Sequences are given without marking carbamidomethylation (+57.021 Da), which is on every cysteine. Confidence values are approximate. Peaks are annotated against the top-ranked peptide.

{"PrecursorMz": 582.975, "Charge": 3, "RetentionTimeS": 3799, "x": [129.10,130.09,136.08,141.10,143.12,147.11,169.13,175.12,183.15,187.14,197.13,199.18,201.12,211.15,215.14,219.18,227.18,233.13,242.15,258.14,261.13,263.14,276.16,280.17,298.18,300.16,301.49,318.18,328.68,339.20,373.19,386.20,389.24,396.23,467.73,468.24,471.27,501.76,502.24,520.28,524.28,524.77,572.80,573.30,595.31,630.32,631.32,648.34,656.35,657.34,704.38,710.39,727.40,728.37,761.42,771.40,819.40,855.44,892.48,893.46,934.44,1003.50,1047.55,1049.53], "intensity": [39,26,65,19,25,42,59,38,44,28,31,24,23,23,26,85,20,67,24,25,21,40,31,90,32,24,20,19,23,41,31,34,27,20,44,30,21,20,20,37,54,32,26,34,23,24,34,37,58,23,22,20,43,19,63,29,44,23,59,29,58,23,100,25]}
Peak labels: 147.11 = y1; 276.16 = y2; 389.24 = y3; 520.28 = y4; 648.34 = y5; 761.42 = y6; 892.48 = y7; 261.13 = b2; 471.27 = b4; 656.35 = b6; 855.44 = b8; 129.10 = y1-18; 130.09 = y1-17; 258.14 = y2-18; 630.32 = y5-18; 631.32 = y5-17; 1003.50 = y8-17; 501.76 = y8-18^2+; 197.13 = b2-64; 233.13 = a2; 339.20 = int(PLQ); 373.19 = int(QML); 396.23 = int(PLQG)
Ranked matches:
* M(ox)LPLQGAQMLQMLEK (prob. 99%)
Modified residues: oxidation on M1
Molecular formula: C75H131N19O22S3
Calculated mass: 1745.8878 Da
Intensity explained: 35%
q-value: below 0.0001
Neutral mass: 1745.903 Da
Residues whose order the peaks leave open: M1-L2, P3-L4, Q5-G6, A7-Q8

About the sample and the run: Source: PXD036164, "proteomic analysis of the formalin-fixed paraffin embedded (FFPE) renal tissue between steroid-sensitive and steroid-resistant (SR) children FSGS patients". Sample organism: Homo sapiens. Conditions of this sample: material: kidney biopsy, formalin-fixed paraffin-embedded; clinical group: focal segmental glomerulosclerosis (children). The peptides come from proteins digested with trypsin. Spectra from Q Exactive HF, fragmentation method HCD.